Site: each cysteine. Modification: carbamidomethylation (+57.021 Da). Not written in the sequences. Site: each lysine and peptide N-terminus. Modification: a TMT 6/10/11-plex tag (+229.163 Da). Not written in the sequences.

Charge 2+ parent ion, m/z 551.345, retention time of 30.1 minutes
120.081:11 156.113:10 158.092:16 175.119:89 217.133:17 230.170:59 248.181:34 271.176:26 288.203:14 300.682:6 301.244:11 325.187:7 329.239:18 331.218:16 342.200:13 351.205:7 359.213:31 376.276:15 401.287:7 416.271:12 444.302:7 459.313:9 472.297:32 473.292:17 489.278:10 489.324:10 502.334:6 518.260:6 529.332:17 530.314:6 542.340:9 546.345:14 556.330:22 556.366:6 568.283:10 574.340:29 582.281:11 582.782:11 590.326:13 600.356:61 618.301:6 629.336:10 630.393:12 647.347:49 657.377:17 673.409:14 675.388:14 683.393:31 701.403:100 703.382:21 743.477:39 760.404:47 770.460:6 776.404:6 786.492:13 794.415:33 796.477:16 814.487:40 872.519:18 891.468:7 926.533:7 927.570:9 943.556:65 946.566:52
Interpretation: ELQTILR (0.85); else ELQTIIR (0.05); else ELQTLIR (0.05)
I/L variants: identical fragment masses.
Modifications: only the fixed ones
Elemental formula: C46[13C]4H89N12[15N]O14
Intensity explained: 48%
Observed mass: 1100.675 Da
Stretches of unproven order: none
Assignments (best match): 175.119 [y1] | 288.203 [y2] | 401.287 [y3] | 502.334 [y4] | 630.393 [y5] | 743.477 [y6] | 359.213 [b1] | 472.297 [b2] | 600.356 [b3] | 701.403 [b4] | 814.487 [b5] | 927.570 [b6] | 158.092 [y1-NH3] | 271.176 [y2-NH3] | 683.393 [b4-H2O] | 796.477 [b5-H2O] | 331.218 [a1] | 444.302 [a2] | 673.409 [a4] | 786.492 [a5] | 542.340 [prec-H2O^2+] | 230.170 [cleaved tag]

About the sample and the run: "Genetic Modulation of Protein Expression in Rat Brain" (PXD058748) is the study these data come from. The sample originates from Rattus norvegicus. Sample conditions: material: whole brain. Cleaved with trypsin. The measurements used Orbitrap Fusion as the mass spectrometer and HCD for fragmentation.